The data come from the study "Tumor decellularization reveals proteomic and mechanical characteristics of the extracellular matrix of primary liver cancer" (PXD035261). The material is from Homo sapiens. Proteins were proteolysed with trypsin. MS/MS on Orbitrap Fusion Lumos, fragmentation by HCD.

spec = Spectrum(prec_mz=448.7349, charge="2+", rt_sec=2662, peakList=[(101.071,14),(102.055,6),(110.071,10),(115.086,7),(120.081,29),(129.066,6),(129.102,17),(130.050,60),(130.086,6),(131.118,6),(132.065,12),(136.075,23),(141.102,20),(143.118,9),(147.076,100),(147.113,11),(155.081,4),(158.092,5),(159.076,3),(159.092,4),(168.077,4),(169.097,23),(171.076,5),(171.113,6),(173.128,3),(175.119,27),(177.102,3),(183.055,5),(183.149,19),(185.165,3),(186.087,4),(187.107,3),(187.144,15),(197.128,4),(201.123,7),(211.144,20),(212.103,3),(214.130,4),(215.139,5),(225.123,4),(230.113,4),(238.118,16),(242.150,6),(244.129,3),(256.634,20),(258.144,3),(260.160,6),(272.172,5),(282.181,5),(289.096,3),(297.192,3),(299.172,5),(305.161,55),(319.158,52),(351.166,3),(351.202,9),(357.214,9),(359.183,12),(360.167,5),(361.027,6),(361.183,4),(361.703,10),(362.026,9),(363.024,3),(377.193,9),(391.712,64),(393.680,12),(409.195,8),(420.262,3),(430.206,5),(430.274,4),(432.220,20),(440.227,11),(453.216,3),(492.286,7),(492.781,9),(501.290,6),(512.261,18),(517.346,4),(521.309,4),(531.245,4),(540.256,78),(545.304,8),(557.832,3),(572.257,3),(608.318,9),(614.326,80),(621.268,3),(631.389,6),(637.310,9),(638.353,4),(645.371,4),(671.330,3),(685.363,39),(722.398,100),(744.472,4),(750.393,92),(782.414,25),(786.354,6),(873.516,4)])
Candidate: GRYYPLQ
Match confidence: good, 95%
Also possible: nothing close
Modifications: none; Monoisotopic mass: 895.4552 Da; Intensity explained: 42%; Bonds covered: 5 of 6; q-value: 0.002; Source protein: Angiopoietin-related protein 4 (ANGPTL4, Q9BY76); Protein positions: 385-391; Protein's organism: Homo sapiens; Cleavage: one end was not made by the enzyme
Annotation:
mz,ion
147.076,y1
260.160,y2
357.214,y3
214.130,b2
377.193,b3
540.256,b4
637.310,b5
319.158,b5(2+)
750.393,b6
129.066,y1-18
130.050,y1-17
242.150,y2-18
359.183,b3-18
360.167,b3-17
512.261,a4
722.398,a6
101.071,Q immonium
136.075,Y immonium